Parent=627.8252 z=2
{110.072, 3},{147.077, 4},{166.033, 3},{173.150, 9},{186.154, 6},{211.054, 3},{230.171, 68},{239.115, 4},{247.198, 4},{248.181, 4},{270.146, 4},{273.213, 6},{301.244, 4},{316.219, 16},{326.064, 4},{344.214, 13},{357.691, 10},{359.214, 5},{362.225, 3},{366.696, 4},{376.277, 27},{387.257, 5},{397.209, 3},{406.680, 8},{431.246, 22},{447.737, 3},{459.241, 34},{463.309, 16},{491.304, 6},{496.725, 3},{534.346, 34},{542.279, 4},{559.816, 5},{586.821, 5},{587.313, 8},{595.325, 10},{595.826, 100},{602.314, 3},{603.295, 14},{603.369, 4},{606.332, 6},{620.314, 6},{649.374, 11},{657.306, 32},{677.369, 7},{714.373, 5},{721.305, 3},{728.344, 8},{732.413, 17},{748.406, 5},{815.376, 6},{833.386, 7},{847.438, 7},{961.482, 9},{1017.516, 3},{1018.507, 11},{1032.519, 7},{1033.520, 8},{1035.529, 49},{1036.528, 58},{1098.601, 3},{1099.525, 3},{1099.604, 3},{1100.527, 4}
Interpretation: [+229.1629]-NDM[+15.9949]N[+0.9840]ASK[+229.1629]
Chance of being right: 0.99
Mods: a TMT 6/10/11-plex tag on the N-terminus, oxidation on M3, deamidation on N4 and a TMT 6/10/11-plex tag on K7 | Theoretical neutral mass: 1253.6327 Da | Mass error: +2.5 ppm | Intensity explained: 54% | Precursor neutral mass: 1253.636 Da | Residues whose order the peaks leave open: none
Assigned peaks:
230.171: cleaved tag
316.219: a1
344.214: b1
376.277: y1
431.246: a2
459.241: b2
463.309: y2
534.346: y3
542.279: b3-CH4SO
595.826: precursor-CH4SO++
649.374: y4
657.306: b4-CH4SO
721.305: b4
728.344: b5-CH4SO
732.413: y5-CH4SO
815.376: b6-CH4SO
847.438: y6-CH4SO

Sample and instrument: This one is from Mus musculus. Recorded for this sample: strain: C57BL/6J; material: pancreatic islets.